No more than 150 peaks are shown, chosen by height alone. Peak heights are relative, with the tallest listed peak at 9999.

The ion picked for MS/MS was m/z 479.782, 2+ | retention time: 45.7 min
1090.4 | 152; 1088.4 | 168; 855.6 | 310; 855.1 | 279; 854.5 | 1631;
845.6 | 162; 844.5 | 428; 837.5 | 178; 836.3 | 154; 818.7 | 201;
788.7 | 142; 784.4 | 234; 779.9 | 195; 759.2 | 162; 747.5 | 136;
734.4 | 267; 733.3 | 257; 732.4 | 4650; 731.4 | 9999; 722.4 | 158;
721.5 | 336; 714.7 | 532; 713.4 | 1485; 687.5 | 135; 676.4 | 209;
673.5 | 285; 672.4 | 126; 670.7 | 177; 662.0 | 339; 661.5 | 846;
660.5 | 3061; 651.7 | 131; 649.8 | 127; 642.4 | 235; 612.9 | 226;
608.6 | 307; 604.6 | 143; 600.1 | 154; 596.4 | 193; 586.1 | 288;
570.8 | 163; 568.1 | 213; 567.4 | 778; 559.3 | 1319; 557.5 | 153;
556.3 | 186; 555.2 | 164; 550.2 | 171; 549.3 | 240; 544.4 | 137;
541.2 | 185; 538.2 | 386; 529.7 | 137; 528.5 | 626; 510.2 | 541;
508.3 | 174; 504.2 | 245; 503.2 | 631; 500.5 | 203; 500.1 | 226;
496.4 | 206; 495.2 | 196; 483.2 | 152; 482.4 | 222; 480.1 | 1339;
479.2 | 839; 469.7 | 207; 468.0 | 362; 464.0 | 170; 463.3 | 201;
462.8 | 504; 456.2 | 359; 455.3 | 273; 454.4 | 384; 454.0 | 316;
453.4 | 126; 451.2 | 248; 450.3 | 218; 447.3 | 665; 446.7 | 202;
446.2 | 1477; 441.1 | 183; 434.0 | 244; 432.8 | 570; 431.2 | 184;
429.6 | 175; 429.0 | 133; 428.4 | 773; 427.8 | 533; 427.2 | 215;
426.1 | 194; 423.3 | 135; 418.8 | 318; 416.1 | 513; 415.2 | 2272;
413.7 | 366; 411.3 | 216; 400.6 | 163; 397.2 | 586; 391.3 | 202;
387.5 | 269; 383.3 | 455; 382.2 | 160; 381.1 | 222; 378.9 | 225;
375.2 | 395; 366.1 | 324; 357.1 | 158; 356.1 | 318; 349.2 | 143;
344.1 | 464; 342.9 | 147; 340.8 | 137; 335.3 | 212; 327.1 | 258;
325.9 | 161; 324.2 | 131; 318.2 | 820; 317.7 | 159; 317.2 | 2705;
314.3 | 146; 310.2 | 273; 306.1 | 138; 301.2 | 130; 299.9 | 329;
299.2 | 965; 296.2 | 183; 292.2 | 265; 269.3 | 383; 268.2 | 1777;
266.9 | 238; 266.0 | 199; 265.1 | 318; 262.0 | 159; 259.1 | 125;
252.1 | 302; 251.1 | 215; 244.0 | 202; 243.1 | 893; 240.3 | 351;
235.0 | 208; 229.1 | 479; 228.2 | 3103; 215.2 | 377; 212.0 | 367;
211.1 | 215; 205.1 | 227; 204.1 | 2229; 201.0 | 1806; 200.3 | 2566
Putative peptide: NIATIELGK (confident, 99%)
Modified residues: none
Molecular formula: C42H75N11O14
Calculated monoisotopic mass: 957.5495 Da
Intensity explained: 42%
Backbone bonds with an ion: 7 of 8
Measured neutral mass: 957.549 Da
Matched peaks:
| m/z | ion |
|---|---|
| 731.4 | y7 |
| 732.4 | y7 M+1 |
| 228.2 | b2 |
| 660.5 | y6 |
| 317.2 | y3 |
| 204.1 | y2 |
| 713.4 | y7-H2O |
| 446.2 | y4 |
| 559.3 | y5 |
| 299.2 | b3 |
| 661.5 | y6 M+1 |
| 383.3 | b4-NH3 |
| 844.5 | y8 |
| 211.1 | b2-NH3 |
| 845.6 | y8 M+1 |

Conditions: In terms of species, the sample is from Arabidopsis thaliana. The sample: genotype: DCS6 overexpression (YFP tag); treatment: immunoprecipitation bait DCS6 (YFP tag). Cleaved with trypsin. Instrument = Orbitrap Fusion; fragmentation = HCD. Fragment tolerance: 0.5 m/z.